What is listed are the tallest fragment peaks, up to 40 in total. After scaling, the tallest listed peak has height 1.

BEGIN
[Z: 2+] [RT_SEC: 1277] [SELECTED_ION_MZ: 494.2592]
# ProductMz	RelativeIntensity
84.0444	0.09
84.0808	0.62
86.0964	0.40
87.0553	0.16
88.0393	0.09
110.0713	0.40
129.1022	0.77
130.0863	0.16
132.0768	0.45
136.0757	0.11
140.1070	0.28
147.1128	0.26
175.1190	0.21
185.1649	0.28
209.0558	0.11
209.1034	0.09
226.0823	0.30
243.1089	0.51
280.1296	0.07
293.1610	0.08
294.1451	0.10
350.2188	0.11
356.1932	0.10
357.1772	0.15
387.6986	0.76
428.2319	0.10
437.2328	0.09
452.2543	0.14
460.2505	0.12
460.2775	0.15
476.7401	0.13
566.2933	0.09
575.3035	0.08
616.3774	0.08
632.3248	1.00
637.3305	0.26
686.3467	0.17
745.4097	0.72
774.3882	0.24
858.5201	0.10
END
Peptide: NQIGDK[+56.0262]EK
Confidence in the match: 85%
Competing matches: n/a
PTMs: propionylation on K6
Calculated monoisotopic mass: 986.5033 Da
Precursor error: +0.6 ppm
Matched intensity: 57%
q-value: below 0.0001
Protein match: Endoplasmic reticulum chaperone BiP (HSPA5, P11021)
Protein's organism: Homo sapiens
Order taken from the database: K6-E7
Marked peaks:
632.32 → y(5)
129.10 → y(1)-H2O
745.41 → y(6)
84.08 → imm(K-NH3)
243.11 → b(2)
86.10 → imm(L/I)
226.08 → b(2)-NH3
147.11 → y(1)
87.06 → a(1)
130.09 → y(1)-NH3
460.28 → y(3)
357.18 → GDK[+56.0262] internal
428.23 → y(7)-H2O(2+)
356.19 → b(3)
84.04 → imm(E-H2O)
437.23 → y(7)(2+)
88.04 → imm(D)
575.30 → y(4)

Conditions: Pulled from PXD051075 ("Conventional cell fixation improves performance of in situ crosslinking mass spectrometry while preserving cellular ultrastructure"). Organisms in this study: Escherichia coli and Homo sapiens. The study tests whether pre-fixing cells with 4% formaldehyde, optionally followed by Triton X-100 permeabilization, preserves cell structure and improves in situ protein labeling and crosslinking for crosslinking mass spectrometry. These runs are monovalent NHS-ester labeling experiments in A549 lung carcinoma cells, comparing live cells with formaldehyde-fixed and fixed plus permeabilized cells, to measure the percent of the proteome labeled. Recorded for this sample: strain: A549; material: cells; treatment: no fixation; dose: 1 mM labeling reagent; time: 30 min labeling; medium: Ham's F-12K with 10% FBS. Enzyme: trypsin. Recorded with HCD fragmentation (instrument: Orbitrap Eclipse).